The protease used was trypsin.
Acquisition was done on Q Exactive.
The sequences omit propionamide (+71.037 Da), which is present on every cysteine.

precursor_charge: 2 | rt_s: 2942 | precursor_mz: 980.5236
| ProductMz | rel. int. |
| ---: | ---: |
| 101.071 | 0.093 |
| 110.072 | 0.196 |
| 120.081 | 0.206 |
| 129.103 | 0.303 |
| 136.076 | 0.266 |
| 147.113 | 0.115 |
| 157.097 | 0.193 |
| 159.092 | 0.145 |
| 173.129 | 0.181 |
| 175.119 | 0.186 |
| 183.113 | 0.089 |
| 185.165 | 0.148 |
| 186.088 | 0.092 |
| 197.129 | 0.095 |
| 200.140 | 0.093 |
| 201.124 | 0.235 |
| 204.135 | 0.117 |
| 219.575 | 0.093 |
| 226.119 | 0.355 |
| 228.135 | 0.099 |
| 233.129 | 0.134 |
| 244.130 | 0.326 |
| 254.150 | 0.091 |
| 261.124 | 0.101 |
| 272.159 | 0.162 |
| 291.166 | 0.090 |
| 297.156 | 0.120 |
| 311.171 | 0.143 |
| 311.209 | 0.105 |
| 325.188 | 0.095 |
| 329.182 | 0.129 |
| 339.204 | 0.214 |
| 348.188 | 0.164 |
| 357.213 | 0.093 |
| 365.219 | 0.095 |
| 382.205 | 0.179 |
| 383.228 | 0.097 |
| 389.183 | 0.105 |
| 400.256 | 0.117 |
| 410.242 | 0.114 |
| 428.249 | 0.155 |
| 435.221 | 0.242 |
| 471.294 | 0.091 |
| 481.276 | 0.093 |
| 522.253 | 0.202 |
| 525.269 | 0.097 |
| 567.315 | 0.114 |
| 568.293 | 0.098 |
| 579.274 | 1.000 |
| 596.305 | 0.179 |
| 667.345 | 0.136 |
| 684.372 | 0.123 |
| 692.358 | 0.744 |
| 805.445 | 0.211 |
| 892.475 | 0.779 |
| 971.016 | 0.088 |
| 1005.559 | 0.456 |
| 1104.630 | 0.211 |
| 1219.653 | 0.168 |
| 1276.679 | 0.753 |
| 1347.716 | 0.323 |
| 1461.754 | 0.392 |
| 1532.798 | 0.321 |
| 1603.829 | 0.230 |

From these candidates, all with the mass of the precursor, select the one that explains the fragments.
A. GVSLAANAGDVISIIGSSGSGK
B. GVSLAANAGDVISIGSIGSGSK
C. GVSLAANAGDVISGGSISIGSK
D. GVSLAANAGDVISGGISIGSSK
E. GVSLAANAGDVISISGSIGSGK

(A)

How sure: 99%
What each peak is:
- 129.103: a2
- 147.113: y1
- 157.097: b2
- 173.129: int(SL-CO)
- 183.113: int(SL-H2O)
- 186.088: int(AN)
- 201.124: int(SL)
- 204.135: y2
- 226.119: b3-H2O
- 244.130: b3
- 254.150: int(SLA-H2O)
- 272.159: int(SLA)
- 291.166: y3
- 339.204: b4-H2O
- 348.188: y4
- 357.213: b4
- 400.256: a5
- 410.242: b5-H2O
- 428.249: b5
- 435.221: y5
- 481.276: b6-H2O
- 522.253: y6
- 579.274: y7
- 596.305: b7-NH3
- 667.345: b8-NH3
- 684.372: b8
- 692.358: y8
- 805.445: y9
- 892.475: y10
- 1005.559: y11
- 1104.630: y12
- 1219.653: y13
- 1276.679: y14
- 1347.716: y15
- 1461.754: y16
- 1532.798: y17
- 1603.829: y18